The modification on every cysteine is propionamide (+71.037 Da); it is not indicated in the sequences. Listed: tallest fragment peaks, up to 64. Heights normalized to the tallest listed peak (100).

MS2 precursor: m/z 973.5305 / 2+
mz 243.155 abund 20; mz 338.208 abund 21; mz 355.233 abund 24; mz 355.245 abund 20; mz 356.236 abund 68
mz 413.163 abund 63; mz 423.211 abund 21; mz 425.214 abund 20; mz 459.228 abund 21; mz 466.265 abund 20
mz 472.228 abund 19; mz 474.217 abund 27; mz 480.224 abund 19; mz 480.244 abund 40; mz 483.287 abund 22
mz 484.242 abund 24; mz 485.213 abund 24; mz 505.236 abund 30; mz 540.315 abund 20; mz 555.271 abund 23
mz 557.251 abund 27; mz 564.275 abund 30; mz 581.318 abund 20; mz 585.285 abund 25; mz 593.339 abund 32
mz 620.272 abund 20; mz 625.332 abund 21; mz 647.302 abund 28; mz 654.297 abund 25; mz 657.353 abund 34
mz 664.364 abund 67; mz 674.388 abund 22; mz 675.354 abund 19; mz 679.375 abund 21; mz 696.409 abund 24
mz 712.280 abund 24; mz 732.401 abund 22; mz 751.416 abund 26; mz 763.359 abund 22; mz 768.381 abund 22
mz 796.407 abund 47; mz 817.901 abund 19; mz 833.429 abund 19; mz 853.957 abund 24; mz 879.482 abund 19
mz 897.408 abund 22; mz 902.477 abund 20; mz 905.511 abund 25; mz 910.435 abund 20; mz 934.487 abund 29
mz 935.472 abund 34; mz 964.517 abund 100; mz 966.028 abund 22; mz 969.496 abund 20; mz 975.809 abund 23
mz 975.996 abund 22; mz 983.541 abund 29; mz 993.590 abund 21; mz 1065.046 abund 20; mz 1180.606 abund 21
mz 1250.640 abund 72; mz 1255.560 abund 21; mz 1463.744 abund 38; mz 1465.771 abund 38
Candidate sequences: {"QLIQGGVAECVLALGFEK": "90%"}
Theoretical neutral mass: 1945.0343 Da
Backbone bonds with an ion: 8 of 17
Taxon: Homo sapiens
Precursor neutral mass: 1945.046 Da
Order not shown by the fragments: Q1-I3, A8-L12, G15-K18
Annotation: 338.21 -> b3-NH3+, 355.23 -> b3+, 466.27 -> b4-NH3+, 480.24 -> y4+, 483.29 -> b4+, 540.32 -> b5+, 593.34 -> y5+, 664.36 -> y6+, 675.35 -> y12++, 679.38 -> b7-NH3+, 696.41 -> b7+, 796.41 -> y15++, 964.52 -> precursor-H2O++, 1250.64 -> y11+, 1463.74 -> y14+

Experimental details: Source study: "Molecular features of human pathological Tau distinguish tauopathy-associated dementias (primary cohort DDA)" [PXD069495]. Origin (species): Homo sapiens. Experimental condition: material: cerebral cortex; clinical group: chronic traumatic encephalopathy; extract: sarkosyl-insoluble fraction. Digestion was done with trypsin. Measurements were performed with timsTOF Pro as the instrument.